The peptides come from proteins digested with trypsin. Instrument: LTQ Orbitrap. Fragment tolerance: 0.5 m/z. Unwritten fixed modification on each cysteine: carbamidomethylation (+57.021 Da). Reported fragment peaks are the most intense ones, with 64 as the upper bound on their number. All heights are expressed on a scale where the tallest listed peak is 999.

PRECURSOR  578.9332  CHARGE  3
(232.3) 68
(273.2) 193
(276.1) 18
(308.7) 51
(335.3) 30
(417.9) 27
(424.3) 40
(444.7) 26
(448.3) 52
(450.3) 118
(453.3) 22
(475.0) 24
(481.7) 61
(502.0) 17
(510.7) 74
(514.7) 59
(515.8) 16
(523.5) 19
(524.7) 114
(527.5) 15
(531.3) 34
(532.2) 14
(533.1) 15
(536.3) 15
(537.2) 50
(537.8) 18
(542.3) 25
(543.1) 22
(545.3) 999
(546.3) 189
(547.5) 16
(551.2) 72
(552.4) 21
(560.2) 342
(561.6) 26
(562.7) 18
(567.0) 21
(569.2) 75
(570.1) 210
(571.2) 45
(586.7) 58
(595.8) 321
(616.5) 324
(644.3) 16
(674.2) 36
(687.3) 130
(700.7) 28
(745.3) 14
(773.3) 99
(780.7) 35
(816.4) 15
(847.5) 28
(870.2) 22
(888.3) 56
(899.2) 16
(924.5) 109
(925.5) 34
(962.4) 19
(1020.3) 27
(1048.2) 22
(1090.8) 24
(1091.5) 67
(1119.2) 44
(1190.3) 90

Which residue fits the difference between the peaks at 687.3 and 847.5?
Difference 160.2, in line with cysteine (C) with carbamidomethylation (residue mass 160.0).

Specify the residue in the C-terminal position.
R = arginine.

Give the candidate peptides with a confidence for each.
* ASHSYGAVDCAAPLCR (confidence 0.99)

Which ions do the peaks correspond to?
335.3 is y2; 448.3 is y3; 545.3 is y4; 273.2 is y4^2; 616.5 is y5; 308.7 is y5^2; 687.3 is y6; 847.5 is y7; 424.3 is y7^2; 962.4 is y8; 481.7 is y8^2; 531.3 is y9^2; 674.2 is b7; 773.3 is b8; 888.3 is b9; 444.7 is b9^2; 524.7 is b10^2; 560.2 is b11^2; 1190.3 is b12; 551.2 is b11-H2O^2; 595.8 is b12^2 or y11^2

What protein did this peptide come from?
Peptidase A1 domain-containing protein (OsJ_02481, A2ZV28), residues 193 to 208; the same sequence is also encoded elsewhere (other genes: 1).

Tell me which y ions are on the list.
y2, y3, y4, y5, y6, y7, y8 and y9.